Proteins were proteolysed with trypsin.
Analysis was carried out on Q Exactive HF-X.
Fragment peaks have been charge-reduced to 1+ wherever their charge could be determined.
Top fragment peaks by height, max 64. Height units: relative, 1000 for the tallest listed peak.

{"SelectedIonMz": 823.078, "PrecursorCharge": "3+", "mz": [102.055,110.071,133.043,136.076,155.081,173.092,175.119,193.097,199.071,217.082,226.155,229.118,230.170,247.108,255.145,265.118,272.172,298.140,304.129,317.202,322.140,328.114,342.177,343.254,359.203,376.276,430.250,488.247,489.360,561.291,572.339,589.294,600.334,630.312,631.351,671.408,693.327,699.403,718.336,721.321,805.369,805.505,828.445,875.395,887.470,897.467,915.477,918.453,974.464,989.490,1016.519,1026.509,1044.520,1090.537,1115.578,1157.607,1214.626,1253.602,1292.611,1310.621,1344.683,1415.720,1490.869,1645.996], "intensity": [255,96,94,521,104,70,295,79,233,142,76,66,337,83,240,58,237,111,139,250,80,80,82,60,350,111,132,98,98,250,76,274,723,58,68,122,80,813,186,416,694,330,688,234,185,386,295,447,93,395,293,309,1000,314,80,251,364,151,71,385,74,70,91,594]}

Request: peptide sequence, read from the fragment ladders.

The neutral mass of the precursor (m/z 823.078, 3+) is 2466.212 Da.

y series (read from the C-terminus; start 19.018, water plus a proton):
y1 175.119: +156.101 = R
y2 272.172: +97.053 = P
y3 359.203: +87.031 = S
y4 488.247: +129.044 = E
y5 589.294: +101.047 = T
y6 718.336: +129.042 = E
y7 805.369: +87.033 = S
y8 918.453: +113.084 = L/I
y9 989.490: +71.037 = A
y10 1090.537: +101.047 = T
y11 1253.602: +163.065 = Y
y12 1310.621: +57.019 = G
Gap between the last y ion and the whole peptide (MH+): 1156.60 = residues not identified by this step

b series, read from the N-terminus, beginning at a proton (1.007):
b1 317.202: +316.195 = S with the terminal +229.16
b3 600.334: +283.132 = a mass that would fit P + W
b4 699.403: +99.069 = V
b5 828.445: +129.042 = E
b6 915.477: +87.032 = S
b7 1044.520: +129.043 = E
b8 1157.607: +113.087 = L/I
b9 1214.626: +57.019 = G

The steps fix (tmt)-S<gap 283.132>VESELGYTALSETESPR, where a mass stands for residues that they leave open. Read L as L or I.

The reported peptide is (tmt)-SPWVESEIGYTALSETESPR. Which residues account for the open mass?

283.132 Da is PW, whose residues add up to 283.132.
Its calculated mass is 2466.212 Da, and the precursor gives 2466.212.

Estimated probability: 99%
Ion assignments:
175.119: y(1)
272.172: y(2)
359.203: y(3)
488.247: y(4)
589.294: y(5)
718.336: y(6)
805.369: y(7)
918.453: y(8)
989.490: y(9)
1090.537: y(10)
1253.602: y(11)
1310.621: y(12)
317.202: b(1)
600.334: b(3)
699.403: b(4)
828.445: b(5)
915.477: b(6)
1044.520: b(7)
1157.607: b(8)
1214.626: b(9)
255.145: y(2)-NH3
342.177: y(3)-NH3
1292.611: y(12)-H2O
897.467: b(6)-H2O
1026.509: b(7)-H2O
572.339: a(3)
671.408: a(4)
1016.519: a(7)
155.081: internal-TA-H2O
173.092: internal-TA
199.071: internal-ES-H2O
217.082: internal-ES
229.118: internal-VE
247.108: internal-YT-H2O
265.118: internal-YT
304.129: internal-GYT-H2O
322.140: internal-GYT
102.055: imm E
136.076: imm Y
230.170: cleaved tag